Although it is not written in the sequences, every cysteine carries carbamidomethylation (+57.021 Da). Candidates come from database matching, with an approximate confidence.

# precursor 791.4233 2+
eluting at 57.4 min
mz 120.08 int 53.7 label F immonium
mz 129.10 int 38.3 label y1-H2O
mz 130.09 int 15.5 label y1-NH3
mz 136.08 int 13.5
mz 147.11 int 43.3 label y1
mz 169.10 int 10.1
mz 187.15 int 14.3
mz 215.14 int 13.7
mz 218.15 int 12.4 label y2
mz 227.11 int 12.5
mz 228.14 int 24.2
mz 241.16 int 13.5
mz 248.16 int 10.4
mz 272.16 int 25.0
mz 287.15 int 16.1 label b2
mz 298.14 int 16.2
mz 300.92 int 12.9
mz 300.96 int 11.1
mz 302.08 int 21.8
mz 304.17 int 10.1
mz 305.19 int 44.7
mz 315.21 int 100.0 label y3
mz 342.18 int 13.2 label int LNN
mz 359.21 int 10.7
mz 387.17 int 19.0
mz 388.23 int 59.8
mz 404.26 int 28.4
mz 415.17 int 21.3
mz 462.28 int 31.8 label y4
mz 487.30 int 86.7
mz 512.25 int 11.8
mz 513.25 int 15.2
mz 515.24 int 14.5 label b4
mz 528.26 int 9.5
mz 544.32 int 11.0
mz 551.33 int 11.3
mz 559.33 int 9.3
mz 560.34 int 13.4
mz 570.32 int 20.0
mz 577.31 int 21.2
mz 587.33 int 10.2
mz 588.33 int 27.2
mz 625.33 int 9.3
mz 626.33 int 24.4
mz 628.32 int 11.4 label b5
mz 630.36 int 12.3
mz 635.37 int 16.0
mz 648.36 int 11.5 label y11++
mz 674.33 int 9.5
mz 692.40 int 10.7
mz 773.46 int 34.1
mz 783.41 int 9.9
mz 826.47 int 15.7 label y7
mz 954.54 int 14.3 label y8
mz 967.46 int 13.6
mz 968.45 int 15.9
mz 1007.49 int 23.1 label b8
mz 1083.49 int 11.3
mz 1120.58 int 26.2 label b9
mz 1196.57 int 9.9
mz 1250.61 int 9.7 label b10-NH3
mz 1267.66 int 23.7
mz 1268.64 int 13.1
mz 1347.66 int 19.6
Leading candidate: [Acetyl]-MLNNLQHNIFPAK
Match confidence: 0.99
Alternatives: -
Molecular formula: C71H112N20O19S | Share of listed intensity explained: 34% | Bond coverage: 9 of 12 | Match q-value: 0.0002 | Observed mass: 1580.832 Da

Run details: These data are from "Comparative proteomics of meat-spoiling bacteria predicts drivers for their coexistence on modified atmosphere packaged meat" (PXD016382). Experimental condition: material: bacterial cells; medium: meat simulation medium; time: exponential growth phase. The digesting enzyme was trypsin. Fragmentation: HCD; instrument: Q Exactive HF-X.